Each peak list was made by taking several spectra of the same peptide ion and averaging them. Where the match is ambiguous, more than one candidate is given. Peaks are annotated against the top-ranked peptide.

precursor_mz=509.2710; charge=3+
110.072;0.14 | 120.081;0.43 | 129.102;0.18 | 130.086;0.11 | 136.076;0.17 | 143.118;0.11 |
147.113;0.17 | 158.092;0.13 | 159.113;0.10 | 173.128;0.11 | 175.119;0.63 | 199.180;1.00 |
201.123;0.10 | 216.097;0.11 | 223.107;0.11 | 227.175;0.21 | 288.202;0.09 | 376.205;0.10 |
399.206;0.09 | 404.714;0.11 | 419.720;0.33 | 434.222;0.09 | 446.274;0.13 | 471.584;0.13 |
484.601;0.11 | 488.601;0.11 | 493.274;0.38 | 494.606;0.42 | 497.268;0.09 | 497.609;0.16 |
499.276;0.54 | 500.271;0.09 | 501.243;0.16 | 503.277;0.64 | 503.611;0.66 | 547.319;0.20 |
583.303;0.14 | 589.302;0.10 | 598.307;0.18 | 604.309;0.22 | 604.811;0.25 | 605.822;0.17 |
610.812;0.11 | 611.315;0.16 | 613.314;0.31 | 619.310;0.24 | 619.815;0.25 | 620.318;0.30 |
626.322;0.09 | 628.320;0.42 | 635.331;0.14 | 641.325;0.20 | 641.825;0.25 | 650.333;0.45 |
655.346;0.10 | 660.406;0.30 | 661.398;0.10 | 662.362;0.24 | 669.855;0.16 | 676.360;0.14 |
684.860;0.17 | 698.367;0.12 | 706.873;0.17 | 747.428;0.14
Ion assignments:
y1	175.119
y2	288.202
y4	446.274
y5	547.319
y6	660.406
y7	747.428
y9²⁺	501.243
y12²⁺	650.333
y13²⁺	706.873
y13³⁺	471.584
b2	227.175
y1-NH3	158.092
y12-H2O²⁺	641.325
y12-NH3²⁺	641.825
y13-NH3²⁺	698.367
a2	199.180
precursor-H2O³⁺	503.277
precursor-H2O³⁺ 13C	503.611
y6 13C	661.398
Assignment: LIAQVS[+79.9663]SSITASLR
How sure: 0.65
Alternative assignments: LIAQVSS[+79.9663]SITASLR, probability 0.30
Too few site-determining ions to place the modification firmly.
Protein: Tubulin alpha chain-like 3 (Tubal3, Q3UX10)
Residues: 237-250

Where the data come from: The sample originates from Mus musculus. Frag. method: HCD.